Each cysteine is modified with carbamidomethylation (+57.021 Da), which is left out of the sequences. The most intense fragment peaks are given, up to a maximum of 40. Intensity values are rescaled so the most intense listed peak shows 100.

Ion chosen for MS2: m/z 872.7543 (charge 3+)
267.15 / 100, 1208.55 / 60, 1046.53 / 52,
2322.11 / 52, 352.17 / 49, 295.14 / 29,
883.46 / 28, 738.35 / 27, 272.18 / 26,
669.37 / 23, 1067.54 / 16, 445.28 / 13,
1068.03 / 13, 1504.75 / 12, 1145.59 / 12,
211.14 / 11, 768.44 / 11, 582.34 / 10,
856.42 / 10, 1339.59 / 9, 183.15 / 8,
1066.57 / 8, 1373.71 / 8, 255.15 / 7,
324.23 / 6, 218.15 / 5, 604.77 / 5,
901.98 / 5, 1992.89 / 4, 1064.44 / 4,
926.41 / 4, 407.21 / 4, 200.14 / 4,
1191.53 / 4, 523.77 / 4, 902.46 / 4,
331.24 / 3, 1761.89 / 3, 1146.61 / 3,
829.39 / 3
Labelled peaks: 218.15 (y2); 331.24 (y3); 445.28 (y4); 582.34 (y5); 669.37 (y6); 768.44 (y7); 883.46 (y8); 1046.53 (y9); 523.77 (y9++); 1145.59 (y10); 1373.71 (y12); 1504.75 (y13); 901.98 (y16++); 2322.11 (y21); 295.14 (b2); 352.17 (b3); 1191.53 (b21-NH3++); 267.15 (a2)
Possible peptides:
* FFGMSEDGLKMDLVYDVSHNIAK, 99%
PTMs: none | Elemental formula: C117H178N28O36S2 | Calculated monoisotopic mass: 2615.2400 Da | Mass error: +0.4 ppm | Matched intensity: 64% | Bond coverage: 14 of 22 | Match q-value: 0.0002 | Source protein: tRNA-splicing ligase RtcB (rtcB, A0A060HJR9) | Residues: 319-341 | Organism: Nitrososphaera viennensis | Measured neutral mass: 2615.241 Da

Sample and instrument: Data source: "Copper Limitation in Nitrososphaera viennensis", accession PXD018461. Source organism: Nitrososphaera viennensis EN76. Sample details: strain: EN76; material: cells; treatment: copper limitation (TETA chelator); time: 13 days; extract: TRIzol protein extract. The digesting enzyme was trypsin. The experiment used Q Exactive Plus as its mass spectrometer. Processing: isotope clusters collapsed and converted to charge 1; other peaks left as measured.